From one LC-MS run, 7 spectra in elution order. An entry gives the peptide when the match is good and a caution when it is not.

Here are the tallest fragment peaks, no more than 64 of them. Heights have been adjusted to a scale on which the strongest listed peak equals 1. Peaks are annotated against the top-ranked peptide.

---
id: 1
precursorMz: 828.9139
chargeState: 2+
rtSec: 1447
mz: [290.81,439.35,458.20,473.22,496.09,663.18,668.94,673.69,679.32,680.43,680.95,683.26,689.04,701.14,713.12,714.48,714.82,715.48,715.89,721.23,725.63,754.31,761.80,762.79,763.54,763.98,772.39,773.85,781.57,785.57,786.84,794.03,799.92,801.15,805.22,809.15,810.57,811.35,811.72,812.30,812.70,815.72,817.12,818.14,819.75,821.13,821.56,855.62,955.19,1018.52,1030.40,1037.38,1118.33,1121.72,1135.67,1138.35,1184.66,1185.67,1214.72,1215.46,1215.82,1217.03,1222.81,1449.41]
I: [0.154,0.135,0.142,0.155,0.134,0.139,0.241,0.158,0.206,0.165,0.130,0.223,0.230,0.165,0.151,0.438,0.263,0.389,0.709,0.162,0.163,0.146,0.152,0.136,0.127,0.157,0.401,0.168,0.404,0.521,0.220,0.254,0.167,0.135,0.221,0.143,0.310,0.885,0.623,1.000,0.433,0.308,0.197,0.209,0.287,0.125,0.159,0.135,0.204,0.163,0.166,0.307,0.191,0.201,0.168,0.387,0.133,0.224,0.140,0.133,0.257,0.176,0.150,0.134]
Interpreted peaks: y5 = 473.22 | b7-NH3 = 679.32 | y15 2+ = 772.39 | precursor-H2O 2+ = 819.75 | y10 = 1018.52 | b11 = 1184.66 | y12 = 1214.72
Likeliest peptide: LSNKPVGMNQDGPGSR (0.90)
Mods: none

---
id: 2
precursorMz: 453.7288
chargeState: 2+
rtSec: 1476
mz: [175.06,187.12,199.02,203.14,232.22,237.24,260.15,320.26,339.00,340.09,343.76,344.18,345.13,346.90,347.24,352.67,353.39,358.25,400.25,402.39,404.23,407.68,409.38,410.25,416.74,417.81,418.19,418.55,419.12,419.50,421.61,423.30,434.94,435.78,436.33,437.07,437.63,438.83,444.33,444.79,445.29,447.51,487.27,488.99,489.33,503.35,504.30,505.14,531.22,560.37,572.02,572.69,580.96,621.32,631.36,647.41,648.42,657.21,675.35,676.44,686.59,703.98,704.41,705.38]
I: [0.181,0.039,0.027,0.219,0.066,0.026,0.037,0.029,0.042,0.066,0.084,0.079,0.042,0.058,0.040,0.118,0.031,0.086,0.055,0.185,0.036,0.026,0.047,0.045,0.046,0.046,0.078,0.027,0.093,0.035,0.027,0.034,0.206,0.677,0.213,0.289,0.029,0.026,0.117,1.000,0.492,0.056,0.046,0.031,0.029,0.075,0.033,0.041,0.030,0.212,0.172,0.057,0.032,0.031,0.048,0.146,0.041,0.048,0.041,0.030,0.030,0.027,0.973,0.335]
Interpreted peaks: a2 or y1 = 175.06 | b2 = 203.14 | b3 = 260.15 | y8-H2O 2+ = 343.76 | b4 = 347.24 | y8 2+ = 352.67 | y4 = 402.39 | b5 = 404.23 | precursor-H2O 2+ = 444.79 | b6-H2O = 487.27 | y5 = 503.35 | y5 iso1 = 504.30 | y6 = 560.37 | y7 = 647.41 | y7 iso1 = 648.42 | b8 = 675.35 | y8 = 704.41 | y8 iso1 = 705.38
Likeliest peptide: AMGSGTGLGR (0.99)
Mods: none

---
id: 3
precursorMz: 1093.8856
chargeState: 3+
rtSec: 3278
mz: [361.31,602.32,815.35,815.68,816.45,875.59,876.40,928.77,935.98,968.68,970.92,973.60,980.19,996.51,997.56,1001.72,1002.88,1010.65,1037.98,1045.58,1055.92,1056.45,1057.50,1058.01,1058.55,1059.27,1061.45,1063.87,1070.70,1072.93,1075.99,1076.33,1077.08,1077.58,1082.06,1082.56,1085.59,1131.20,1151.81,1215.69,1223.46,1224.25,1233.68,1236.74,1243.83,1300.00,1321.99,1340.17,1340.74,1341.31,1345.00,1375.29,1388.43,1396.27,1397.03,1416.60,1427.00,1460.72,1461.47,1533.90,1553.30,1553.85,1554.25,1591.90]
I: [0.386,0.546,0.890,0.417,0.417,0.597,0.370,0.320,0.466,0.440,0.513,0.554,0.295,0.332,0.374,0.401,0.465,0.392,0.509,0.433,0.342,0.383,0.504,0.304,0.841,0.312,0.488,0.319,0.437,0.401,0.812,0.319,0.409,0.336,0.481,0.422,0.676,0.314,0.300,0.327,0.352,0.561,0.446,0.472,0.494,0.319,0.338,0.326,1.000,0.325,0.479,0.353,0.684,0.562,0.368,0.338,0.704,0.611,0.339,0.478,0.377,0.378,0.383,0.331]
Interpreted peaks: y3 = 361.31 | y5 = 602.32 | y7 = 815.35 | y8 = 928.77 | b19 2+ = 968.68 | y9 = 1057.50 | y20 2+ = 1061.45 | y11 = 1243.83 | b27 2+ = 1396.27 | b28 2+ = 1460.72 | b30 2+ = 1553.30
Likeliest peptide: NTTLPTSKSEVFSTAADGQTSVEINVLQGER (0.90)
Mods: none

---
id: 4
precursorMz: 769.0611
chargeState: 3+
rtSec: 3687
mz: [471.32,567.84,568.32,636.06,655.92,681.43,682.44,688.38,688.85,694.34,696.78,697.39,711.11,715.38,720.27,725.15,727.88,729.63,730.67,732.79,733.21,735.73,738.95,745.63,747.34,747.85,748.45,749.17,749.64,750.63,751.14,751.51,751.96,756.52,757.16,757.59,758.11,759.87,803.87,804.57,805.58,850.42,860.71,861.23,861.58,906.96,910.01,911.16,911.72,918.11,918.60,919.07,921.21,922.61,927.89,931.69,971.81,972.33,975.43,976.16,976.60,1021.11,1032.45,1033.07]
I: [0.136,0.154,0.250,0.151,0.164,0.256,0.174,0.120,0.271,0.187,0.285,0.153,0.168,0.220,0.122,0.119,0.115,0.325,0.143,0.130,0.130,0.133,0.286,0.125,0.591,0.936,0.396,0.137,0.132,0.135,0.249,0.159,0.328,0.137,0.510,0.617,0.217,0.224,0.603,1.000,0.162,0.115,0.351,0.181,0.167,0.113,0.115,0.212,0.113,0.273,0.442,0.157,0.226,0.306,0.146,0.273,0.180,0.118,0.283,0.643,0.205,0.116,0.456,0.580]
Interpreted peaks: b4 = 471.32 | y11 2+ = 696.78 | y12 2+ = 747.85 | y13 2+ or b14 2+ = 803.87 | y14 2+ = 860.71 | y15 2+ = 918.11 | y16 2+ = 975.43 | y17 2+ = 1032.45
Likeliest peptide: EILDDLLTPVEETHDFYKK (0.90)
Mods: none

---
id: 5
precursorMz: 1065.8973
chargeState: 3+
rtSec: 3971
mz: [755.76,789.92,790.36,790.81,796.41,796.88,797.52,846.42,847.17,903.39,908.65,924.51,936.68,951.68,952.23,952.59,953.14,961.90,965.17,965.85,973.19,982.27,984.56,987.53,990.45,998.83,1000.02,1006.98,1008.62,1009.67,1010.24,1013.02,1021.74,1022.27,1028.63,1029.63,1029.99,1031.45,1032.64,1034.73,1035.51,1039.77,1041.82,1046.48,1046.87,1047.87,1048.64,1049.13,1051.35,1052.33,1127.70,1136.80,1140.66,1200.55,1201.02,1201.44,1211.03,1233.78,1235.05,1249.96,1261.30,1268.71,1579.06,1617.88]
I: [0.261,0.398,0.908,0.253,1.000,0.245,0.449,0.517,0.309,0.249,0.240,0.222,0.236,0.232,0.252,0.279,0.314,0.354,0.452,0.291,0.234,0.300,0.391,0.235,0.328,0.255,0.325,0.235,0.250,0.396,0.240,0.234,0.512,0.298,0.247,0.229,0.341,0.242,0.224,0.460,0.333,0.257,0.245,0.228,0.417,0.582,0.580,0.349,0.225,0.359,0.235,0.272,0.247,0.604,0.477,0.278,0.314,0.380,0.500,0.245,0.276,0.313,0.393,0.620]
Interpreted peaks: y16 2+ = 789.92 | y8 = 796.41 | y17 2+ = 846.42 | b9 = 903.39 | y9 = 924.51 | y20-H2O 2+ = 973.19 | y20 2+ = 982.27 | b24-H2O 2+ = 1127.70 | b24 2+ = 1136.80 | b25 2+ = 1200.55 | b13 = 1233.78 | y13 = 1268.71 | y16 = 1579.06 | b17 = 1617.88
Likeliest peptide: SMTLGKDGLGSSVGDVLPNVGSSLQPGGSLLPR (0.90)
Mods: none
Source protein: Transcriptional corepressor LEUNIG (LUG, Q9FUY2)

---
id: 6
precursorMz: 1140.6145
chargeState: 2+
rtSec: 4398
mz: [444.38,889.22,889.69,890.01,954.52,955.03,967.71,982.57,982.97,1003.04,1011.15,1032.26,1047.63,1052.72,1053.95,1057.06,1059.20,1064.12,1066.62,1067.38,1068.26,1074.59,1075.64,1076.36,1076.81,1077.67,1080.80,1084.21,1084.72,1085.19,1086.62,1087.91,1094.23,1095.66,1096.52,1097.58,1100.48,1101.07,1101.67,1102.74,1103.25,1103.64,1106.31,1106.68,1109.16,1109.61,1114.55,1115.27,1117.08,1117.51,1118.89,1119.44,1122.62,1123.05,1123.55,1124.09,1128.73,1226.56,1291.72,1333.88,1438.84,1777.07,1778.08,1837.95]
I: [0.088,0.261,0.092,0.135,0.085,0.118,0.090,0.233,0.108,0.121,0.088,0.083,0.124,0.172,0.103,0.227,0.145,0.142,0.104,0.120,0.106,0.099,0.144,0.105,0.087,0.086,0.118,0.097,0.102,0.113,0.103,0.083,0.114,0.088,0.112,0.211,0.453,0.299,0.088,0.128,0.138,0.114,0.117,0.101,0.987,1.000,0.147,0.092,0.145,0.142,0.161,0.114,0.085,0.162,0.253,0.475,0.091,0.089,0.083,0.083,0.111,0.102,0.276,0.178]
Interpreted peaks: y4 = 444.38 | y16 2+ = 889.22 | b18 2+ = 1032.26 | y10 = 1119.44 | y12 = 1438.84 | y16 = 1777.07
Likeliest peptide: GFIWPVAAYREFLNGDLIAK (0.90)
Mods: none

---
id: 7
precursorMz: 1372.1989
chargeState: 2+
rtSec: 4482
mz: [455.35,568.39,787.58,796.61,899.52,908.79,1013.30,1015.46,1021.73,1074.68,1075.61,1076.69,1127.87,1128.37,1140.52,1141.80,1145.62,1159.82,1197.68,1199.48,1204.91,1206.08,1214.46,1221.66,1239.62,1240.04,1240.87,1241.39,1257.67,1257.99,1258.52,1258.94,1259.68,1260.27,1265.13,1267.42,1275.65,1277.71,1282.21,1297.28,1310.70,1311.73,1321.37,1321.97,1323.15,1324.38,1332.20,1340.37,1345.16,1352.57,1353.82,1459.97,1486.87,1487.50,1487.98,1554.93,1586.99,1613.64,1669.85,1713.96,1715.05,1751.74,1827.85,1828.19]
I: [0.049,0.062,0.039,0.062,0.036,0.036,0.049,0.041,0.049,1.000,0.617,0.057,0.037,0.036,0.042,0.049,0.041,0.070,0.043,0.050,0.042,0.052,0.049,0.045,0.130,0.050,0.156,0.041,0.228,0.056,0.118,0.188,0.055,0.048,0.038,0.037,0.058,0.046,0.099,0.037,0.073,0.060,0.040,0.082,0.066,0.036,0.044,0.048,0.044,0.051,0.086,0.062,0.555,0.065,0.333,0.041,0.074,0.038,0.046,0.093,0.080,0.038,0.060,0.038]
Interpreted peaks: b8-H2O = 899.52 | y9 = 1074.68 | y9 iso1 = 1075.61 | b10-H2O = 1140.52 | y21 2+ = 1197.68 | b11-H2O = 1239.62 | b11-NH3 = 1240.87 | b11 = 1257.67 | b12-NH3 = 1353.82 | y13 = 1486.87 | b14 = 1554.93 | b15 = 1669.85 | y15 = 1713.96 | y15 iso1 = 1715.05
Likeliest peptide: SFDLPDELLQVLPSDPFEQLDVAR (0.60)

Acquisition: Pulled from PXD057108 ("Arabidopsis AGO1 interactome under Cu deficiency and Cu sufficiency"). The sample was prepared from Arabidopsis thaliana. Proteins were subjected to digestion with trypsin. MS instrument: Orbitrap Fusion | fragmentation: CID. Fragment masses are of low resolution, good to about 0.5 m/z.